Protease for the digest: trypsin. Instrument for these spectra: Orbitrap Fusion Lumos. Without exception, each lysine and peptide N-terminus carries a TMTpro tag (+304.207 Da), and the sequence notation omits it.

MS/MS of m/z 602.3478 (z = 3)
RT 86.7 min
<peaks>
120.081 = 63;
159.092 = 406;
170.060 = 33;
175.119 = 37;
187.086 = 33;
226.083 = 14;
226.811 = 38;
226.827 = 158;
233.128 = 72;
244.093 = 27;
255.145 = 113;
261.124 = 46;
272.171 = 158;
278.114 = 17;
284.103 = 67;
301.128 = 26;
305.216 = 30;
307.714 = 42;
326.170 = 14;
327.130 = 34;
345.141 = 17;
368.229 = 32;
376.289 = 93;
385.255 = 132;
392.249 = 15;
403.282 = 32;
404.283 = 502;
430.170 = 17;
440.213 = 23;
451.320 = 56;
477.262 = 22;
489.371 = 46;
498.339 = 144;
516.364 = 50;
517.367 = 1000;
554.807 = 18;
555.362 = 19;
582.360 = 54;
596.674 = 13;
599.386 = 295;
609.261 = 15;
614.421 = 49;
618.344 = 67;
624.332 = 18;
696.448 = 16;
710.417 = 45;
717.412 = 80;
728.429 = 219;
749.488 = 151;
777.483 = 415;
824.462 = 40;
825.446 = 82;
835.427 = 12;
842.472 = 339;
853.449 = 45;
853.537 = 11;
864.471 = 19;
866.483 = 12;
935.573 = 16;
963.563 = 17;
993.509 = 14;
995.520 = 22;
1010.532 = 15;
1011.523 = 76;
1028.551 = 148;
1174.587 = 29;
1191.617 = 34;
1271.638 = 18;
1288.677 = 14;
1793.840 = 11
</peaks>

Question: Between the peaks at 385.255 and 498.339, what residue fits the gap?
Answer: Taking the difference yields 113.084, in agreement with leucine or isoleucine (L/I), residue mass 113.084.

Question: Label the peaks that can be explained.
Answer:
m/z 159.09: Imm-W
m/z 175.12: y1
m/z 226.08: int. NE-H2O
m/z 233.13: int. PY-CO
m/z 244.09: int. NE
m/z 255.15: y2-NH3
m/z 261.12: int. PY
m/z 272.17: y2
m/z 301.13: int. WN
m/z 305.22: intact tag
m/z 327.13: int. NET-H2O
m/z 345.14: int. NET
m/z 368.23: y3-NH3
m/z 376.29: a1
m/z 385.26: y3
m/z 404.28: b1
m/z 430.17: int. WNE
m/z 489.37: a2
m/z 498.34: y4
m/z 517.37: b2
m/z 582.36: y5-NH3
m/z 596.67: p-NH3+++
m/z 599.39: y5
m/z 614.42: b3
m/z 710.42: y6-H2O
m/z 728.43: y6
m/z 749.49: a4
m/z 777.48: b4
m/z 824.46: y7-H2O
m/z 825.45: y7-NH3
m/z 842.47: y7
m/z 935.57: a5
m/z 963.56: b5
m/z 1010.53: y8-H2O
m/z 1011.52: y8-NH3
m/z 1028.55: y8
m/z 1174.59: y9-NH3
m/z 1191.62: y9
m/z 1271.64: y10-NH3
m/z 1288.68: y10

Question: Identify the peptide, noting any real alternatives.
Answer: VIPYWNETILPR (prob. 0.99)

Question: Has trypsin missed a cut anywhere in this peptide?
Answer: The peptide contains none.

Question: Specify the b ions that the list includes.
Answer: b1, b2, b3, b4 and b5.

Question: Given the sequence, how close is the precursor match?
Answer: The error is +0.4 ppm, given a calculated m/z of 602.3475.

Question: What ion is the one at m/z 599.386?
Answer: The ion y5 gives the peak at m/z 599.386; it corresponds to the last 5 residues (TILPR), charge 1+.